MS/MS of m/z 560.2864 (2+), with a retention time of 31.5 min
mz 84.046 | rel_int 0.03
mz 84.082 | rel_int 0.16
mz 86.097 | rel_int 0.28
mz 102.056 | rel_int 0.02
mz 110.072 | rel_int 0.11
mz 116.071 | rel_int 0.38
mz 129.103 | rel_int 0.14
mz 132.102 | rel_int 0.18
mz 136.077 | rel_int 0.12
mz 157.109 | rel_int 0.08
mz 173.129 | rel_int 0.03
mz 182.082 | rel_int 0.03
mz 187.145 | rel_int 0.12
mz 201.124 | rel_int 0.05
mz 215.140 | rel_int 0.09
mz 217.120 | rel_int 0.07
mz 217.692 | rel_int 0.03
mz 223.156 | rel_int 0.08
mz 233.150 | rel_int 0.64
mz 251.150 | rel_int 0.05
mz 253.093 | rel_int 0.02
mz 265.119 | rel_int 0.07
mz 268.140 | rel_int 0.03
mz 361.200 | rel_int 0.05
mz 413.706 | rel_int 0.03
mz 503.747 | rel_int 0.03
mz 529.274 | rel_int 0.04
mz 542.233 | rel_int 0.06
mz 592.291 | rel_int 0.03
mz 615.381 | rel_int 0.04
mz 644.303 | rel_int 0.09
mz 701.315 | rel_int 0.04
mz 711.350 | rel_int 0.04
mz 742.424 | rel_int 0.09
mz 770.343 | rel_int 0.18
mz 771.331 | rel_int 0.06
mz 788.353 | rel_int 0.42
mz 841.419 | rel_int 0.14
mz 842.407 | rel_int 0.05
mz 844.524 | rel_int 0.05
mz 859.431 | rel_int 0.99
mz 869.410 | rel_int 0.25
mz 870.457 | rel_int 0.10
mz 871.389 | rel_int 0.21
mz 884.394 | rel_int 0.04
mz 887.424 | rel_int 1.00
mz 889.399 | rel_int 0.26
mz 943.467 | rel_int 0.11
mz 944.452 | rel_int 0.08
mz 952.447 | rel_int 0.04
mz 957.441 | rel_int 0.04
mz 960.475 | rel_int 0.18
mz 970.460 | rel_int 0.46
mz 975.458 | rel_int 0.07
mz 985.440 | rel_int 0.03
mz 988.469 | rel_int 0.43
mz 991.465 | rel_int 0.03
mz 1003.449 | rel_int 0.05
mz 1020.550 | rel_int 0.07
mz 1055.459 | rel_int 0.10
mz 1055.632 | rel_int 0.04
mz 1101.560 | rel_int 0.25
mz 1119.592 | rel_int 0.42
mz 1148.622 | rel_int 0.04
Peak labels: imm. E-H2O (84.046), imm. K-NH3 (84.082), imm. L/I (86.097), imm. E (102.056), y1 (132.102), internal VT-CO (173.129), internal VT (201.124), y2-H2O (215.140), y2 (233.150), b4 (529.274), b5 (644.303), b6 (701.315), b7-H2O (770.343), b7-NH3 (771.331), b7 (788.353), a8 (859.431), b8-H2O (869.410), b8 (887.424), a9 (960.475), b9-H2O (970.460), b9 (988.469), y9 (991.465)
ID: KERDDGSVTI - near certain, 99%
Monoisotopic mass: 1118.5568 Da | Intensity explained: 59% | Backbone bonds with an ion: 7 of 9 | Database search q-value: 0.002 | Species: Homo sapiens | Neutral mass: 1118.558 Da | Residues whose order the peaks leave open: E2-D4

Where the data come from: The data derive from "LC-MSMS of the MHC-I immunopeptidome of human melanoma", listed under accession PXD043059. The analysed material came from Homo sapiens. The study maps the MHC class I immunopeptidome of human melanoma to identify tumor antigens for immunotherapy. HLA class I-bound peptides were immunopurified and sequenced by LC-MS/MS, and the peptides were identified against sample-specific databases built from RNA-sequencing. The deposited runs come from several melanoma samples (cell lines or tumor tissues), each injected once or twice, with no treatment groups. Recorded for this sample: extract: MHC class I immunoprecipitated peptides. A protease was not used on the sample before the peptides were measured. Note that the instrument was orbitrap.